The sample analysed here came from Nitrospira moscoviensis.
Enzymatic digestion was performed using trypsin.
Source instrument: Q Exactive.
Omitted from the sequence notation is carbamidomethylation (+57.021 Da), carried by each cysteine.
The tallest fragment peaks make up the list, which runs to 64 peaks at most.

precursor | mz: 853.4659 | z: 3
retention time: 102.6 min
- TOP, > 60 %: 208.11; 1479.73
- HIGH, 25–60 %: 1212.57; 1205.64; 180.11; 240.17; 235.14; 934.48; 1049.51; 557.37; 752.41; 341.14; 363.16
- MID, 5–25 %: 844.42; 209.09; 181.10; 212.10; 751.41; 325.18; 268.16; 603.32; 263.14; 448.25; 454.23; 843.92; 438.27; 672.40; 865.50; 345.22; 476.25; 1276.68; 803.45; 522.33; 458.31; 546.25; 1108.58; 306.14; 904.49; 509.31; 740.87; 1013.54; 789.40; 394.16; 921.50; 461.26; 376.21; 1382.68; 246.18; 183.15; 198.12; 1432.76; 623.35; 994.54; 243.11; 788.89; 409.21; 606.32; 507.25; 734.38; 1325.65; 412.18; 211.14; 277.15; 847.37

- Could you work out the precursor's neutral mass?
  M = (m/z − 1.00728) × 3 = 2557.376 Da.

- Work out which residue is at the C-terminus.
  K, that is, lysine.

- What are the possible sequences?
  {"VYPLNLANQLGVAPNEITEYLVK": "99%"}

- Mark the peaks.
  235.14 = a2, 246.18 = y2, 263.14 = b2, 522.33 = y4, 603.32 = y10++, 752.41 = y6, 865.50 = y7, 994.54 = y8, 1013.54 = b9, 1108.58 = y9, 1205.64 = y10, 1276.68 = y11, 1432.76 = y13
Likely interfering peptide: QPPGLYDMMDVLGLR (2+), giving 345.22 = y3, 458.31 = y4, 557.37 = y5, 672.40 = y6, 803.45 = y7, 934.48 = y8, 1049.51 = y9, 1212.57 = y10, 1325.65 = y11, 1382.68 = y12, 1479.73 = y13